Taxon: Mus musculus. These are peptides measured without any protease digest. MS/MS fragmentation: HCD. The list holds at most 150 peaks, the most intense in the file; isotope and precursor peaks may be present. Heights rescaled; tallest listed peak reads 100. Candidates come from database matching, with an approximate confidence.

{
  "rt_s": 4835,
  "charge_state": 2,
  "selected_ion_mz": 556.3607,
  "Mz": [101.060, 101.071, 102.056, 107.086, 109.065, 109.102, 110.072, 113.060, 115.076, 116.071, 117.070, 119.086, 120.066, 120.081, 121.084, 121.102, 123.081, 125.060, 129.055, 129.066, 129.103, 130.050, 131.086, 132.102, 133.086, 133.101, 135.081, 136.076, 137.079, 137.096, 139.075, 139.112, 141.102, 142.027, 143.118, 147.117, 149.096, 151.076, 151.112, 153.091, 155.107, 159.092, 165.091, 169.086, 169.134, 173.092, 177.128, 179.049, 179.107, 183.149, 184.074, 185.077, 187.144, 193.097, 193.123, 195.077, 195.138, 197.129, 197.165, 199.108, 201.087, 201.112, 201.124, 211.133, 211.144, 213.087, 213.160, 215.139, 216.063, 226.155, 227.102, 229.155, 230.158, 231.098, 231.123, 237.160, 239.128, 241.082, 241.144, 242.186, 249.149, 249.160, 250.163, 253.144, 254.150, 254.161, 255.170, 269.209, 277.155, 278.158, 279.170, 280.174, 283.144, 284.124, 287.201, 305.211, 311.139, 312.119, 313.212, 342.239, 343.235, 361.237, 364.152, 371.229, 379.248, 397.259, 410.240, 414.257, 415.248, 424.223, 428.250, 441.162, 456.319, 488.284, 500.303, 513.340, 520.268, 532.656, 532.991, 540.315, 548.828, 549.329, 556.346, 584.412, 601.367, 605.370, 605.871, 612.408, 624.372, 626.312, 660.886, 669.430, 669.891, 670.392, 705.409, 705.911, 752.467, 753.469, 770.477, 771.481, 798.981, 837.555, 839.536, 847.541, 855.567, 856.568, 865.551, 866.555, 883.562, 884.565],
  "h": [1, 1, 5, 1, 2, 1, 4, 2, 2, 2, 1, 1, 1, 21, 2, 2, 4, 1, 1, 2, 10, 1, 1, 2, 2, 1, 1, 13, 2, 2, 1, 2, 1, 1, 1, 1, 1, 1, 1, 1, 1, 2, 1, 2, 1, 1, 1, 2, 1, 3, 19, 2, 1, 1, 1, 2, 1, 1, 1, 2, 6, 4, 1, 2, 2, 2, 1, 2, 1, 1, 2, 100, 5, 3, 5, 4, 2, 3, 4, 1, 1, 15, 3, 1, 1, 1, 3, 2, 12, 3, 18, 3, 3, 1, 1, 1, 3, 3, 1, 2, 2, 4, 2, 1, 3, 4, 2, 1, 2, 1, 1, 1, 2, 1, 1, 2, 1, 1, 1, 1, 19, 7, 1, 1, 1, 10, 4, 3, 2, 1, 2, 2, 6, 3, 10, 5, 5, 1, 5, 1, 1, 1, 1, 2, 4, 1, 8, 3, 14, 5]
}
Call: KLTLGVGTLPL, probability 99%
Modified residues: none
Formula: C52H94N12O14
Theoretical neutral mass: 1110.7012 Da
Precursor error: +5.0 ppm
Matched intensity: 31%
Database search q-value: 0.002
Observed mass: 1110.707 Da
Order not shown by the fragments: K1-L2
Peak identities:
- 132.102: y1
- 229.155: y2
- 342.239: y3
- 242.186: b2
- 343.235: b3
- 456.319: b4
- 513.340: b5
- 612.408: b6
- 669.430: b7
- 770.477: b8
- 883.562: b9
- 211.144: y2-H2O
- 752.467: b8-H2O
- 865.551: b9-H2O
- 584.412: a6
- 855.567: a9
- 371.229: internal-TLGV
- 230.158: y2 13C
- 753.469: b8-H2O 13C
- 771.481: b8 13C
- 856.568: a9 13C
- 866.555: b9-H2O 13C
- 884.565: b9 13C